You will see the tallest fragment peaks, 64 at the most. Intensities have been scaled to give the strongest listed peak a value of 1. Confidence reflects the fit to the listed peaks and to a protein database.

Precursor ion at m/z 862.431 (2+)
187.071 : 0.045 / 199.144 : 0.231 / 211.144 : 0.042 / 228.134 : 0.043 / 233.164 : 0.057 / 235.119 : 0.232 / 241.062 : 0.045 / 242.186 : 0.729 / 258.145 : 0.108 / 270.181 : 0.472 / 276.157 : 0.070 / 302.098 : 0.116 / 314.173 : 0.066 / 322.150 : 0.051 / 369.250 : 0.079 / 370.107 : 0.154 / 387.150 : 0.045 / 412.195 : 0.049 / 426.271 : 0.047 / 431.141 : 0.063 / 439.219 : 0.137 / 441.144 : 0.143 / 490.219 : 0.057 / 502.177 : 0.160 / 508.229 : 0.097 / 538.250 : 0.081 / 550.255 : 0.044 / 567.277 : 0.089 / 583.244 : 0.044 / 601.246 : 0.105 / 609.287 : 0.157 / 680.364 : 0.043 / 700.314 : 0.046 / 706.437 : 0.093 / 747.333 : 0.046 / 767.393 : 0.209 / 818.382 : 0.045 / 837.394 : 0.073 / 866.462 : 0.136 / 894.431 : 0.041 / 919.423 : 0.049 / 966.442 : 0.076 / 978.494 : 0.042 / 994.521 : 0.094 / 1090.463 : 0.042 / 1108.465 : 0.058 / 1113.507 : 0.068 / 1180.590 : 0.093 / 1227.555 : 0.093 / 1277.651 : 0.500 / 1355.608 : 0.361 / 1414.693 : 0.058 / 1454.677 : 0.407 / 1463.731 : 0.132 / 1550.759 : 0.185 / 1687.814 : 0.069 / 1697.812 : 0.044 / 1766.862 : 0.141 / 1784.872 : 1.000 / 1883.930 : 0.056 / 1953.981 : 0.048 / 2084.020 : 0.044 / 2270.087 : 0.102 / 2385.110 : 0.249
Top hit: (cam)-VLVGANFEEVAFDEK
Est. probability: 65%
Next best: none of these (confidence 35%)
Fragment matches:
228.134,int. VGA
242.186,a2
258.145,y2-H2O
270.181,b2
276.157,y2
369.250,b3
426.271,b4
538.250,y4
609.287,y5
837.394,y7
966.442,y8
1113.507,y9
1227.555,y10
1355.608,y12
1454.677,y13

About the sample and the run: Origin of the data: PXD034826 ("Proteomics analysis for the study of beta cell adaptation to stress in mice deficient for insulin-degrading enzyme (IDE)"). The sample is from Mus musculus. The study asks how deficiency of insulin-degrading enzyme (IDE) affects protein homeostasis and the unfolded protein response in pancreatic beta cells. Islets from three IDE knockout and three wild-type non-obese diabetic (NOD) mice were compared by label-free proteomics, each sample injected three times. Sample details: strain: NOD; material: pancreatic islets. Digestion was done with trypsin. These spectra were measured on timsTOF. Fragments with a clear isotope pattern were recalculated as singly charged ions.